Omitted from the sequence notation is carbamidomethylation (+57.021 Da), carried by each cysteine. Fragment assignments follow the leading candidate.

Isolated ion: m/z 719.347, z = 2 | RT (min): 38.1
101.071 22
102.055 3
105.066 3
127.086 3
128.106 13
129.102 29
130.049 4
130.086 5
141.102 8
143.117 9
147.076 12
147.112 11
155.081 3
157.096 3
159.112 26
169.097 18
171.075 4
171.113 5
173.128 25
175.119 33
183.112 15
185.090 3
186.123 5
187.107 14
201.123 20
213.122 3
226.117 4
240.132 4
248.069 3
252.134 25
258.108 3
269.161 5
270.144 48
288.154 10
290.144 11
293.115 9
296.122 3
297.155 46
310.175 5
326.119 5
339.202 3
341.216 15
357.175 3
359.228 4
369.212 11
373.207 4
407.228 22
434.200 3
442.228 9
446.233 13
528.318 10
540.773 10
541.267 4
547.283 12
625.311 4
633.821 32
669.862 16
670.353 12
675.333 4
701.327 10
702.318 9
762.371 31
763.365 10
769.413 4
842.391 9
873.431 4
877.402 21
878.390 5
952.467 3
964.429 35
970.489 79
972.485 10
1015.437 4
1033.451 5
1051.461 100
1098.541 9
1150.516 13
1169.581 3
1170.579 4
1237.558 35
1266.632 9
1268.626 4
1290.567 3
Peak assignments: 101.071 imm Q, 129.102 GV-28 internal, 157.096 GV internal, 159.112 SV-28 internal, 169.097 SV-18 internal, 173.128 a2, 175.119 y1, 183.112 b2-18, 187.107 SV internal, 201.123 b2, 270.144 b3-18, 288.154 b3, 290.144 y2, 369.212 b4-18, 446.233 y4, 547.283 y5, 675.333 y6, 762.371 y7, 877.402 y8, 964.429 y9, 1033.451 y10-18, 1051.461 y10, 1150.516 y11, 1237.558 y12
Sequence: VTSVSSDSQTGVDR [confident, 99%]
Calculated mass: 1436.6743 Da
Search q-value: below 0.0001
Measured neutral mass: 1436.679 Da

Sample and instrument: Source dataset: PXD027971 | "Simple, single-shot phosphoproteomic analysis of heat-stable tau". Organisms in this study: Macaca mulatta and Rattus norvegicus. Sample details: material: dorsolateral prefrontal cortex; time: 28.6 years of age; age group: aged; extract: heat-stable fraction, total lysate (unenriched). The proteins underwent trypsin digestion. The peptides were measured on Q Exactive.